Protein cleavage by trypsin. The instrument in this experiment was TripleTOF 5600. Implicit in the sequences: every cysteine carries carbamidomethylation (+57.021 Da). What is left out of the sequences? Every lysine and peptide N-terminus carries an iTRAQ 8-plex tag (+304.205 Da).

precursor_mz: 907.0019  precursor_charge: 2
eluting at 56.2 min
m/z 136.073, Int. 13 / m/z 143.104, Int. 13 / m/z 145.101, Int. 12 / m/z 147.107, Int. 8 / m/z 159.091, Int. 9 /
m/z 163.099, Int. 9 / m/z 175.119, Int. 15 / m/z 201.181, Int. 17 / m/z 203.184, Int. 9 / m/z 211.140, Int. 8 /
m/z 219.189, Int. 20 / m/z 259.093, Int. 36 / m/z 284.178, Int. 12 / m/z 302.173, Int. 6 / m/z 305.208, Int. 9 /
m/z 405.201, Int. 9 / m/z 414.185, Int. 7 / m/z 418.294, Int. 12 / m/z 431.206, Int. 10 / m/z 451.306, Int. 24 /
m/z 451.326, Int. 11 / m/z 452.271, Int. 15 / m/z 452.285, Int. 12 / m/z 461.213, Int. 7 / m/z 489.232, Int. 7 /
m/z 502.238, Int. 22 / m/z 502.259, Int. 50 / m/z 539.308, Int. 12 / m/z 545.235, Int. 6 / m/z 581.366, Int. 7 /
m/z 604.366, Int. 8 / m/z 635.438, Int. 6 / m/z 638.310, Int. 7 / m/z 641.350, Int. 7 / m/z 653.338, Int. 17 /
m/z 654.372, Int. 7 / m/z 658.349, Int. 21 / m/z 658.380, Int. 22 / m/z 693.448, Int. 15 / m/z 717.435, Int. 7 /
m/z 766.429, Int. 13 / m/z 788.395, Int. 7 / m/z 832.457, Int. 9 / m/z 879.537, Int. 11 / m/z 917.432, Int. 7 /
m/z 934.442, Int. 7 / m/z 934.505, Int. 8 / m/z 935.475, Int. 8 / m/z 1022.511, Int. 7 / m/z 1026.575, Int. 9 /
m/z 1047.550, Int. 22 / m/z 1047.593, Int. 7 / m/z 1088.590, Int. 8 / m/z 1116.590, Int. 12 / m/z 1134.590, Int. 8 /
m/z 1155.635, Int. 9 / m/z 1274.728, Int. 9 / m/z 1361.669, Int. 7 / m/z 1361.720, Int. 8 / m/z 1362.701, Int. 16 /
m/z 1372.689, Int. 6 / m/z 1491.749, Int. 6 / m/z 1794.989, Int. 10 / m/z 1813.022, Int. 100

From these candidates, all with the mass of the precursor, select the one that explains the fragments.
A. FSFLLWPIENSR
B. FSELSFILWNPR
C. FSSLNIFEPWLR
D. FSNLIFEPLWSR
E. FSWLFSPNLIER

The answer is D. Count the b and y ions that match: 4 for A, 4 for B, 4 for C, 10 for D and 5 for E.

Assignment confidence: 99%
Labelled peaks:
159.091: imm(W)
175.119: y1
431.206: y3-NH3
452.285: b1
539.308: b2
641.350: y5-NH3
658.380: y5
766.429: b4
879.537: b5
1026.575: b6
1047.550: y8
1155.635: b7
1361.720: y11